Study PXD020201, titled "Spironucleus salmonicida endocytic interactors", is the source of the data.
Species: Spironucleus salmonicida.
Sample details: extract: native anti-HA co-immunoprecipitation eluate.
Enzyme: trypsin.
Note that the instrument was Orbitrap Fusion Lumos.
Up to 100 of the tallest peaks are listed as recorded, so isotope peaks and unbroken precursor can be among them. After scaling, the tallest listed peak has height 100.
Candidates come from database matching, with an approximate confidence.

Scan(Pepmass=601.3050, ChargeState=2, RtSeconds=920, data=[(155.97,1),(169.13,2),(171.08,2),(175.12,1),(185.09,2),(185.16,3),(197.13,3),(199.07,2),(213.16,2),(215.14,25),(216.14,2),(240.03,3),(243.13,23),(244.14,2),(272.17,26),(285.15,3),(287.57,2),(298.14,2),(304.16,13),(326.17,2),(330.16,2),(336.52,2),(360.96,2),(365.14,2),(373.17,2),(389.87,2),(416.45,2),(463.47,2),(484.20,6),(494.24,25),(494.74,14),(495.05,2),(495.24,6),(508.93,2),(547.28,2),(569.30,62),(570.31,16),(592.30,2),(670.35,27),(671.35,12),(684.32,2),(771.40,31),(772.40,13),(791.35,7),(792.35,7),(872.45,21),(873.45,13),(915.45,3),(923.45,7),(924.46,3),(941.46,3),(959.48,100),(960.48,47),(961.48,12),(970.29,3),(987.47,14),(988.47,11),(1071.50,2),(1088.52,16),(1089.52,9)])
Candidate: IESTTTPAEPR, 0.99
Modified residues: none
Cleavages seen: 8 of 10
Species: Spironucleus salmonicida
Observed mass: 1200.595 Da
Peak labels: 175.12 y(1), 215.14 a(2), 216.14 a(2) 13C, 243.13 b(2), 244.14 b(2) 13C, 272.17 y(2), 285.15 y(5)(2+), 298.14 int(PAE), 330.16 b(3), 569.30 y(5), 570.31 y(5) 13C, 592.30 precursor-18(2+), 670.35 y(6), 671.35 y(6) 13C, 771.40 y(7), 772.40 y(7) 13C, 872.45 y(8), 873.45 y(8) 13C, 941.46 y(9)-18, 959.48 y(9), 960.48 y(9) 13C, 961.48 y(9) 13C2, 1088.52 y(10), 1089.52 y(10) 13C